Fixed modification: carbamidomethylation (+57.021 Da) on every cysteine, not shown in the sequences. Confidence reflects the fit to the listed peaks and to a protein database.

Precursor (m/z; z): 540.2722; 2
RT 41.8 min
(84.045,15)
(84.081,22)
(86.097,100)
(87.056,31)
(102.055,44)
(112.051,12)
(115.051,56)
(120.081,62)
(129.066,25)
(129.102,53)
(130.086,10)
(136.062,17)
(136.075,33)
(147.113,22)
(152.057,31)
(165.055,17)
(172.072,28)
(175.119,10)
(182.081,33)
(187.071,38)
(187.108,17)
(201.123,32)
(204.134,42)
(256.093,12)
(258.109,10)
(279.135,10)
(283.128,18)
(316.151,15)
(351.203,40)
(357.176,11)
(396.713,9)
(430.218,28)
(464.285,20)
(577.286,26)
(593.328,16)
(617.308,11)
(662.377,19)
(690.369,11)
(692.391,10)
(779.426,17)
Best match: [+43.0058]-AGESVELFGK
Posterior probability: 99%
Next best: nothing close
Matched intensity: 64%
Bonds covered: 9 of 9
Organism: Homo sapiens
Stretches of unproven order: none
Ion assignments: 84.045 = immonium E-H2O; 84.081 = immonium K-NH3; 86.097 = immonium L/I; 87.056 = a1; 102.055 = immonium E; 115.051 = b1; 120.081 = immonium F; 129.102 = y1-H2O; 130.086 = y1-NH3; 147.113 = y1; 172.072 = b2; 187.071 = int(GE); 187.108 = y2-NH3; 204.134 = y2; 316.151 = int(ESV); 351.203 = y3; 464.285 = y4; 593.328 = y5; 692.391 = y6; 779.426 = y7

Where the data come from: The sample analysed here came from Homo sapiens. Sample conditions: material: lung tissue; clinical group: adjacent non-tumor lung; method: label-free LC-MS/MS, Q Exactive, basic reversed-phase fractionation; fraction: bRPLC fraction 05. For digestion, trypsin was used. The fragments were produced by HCD.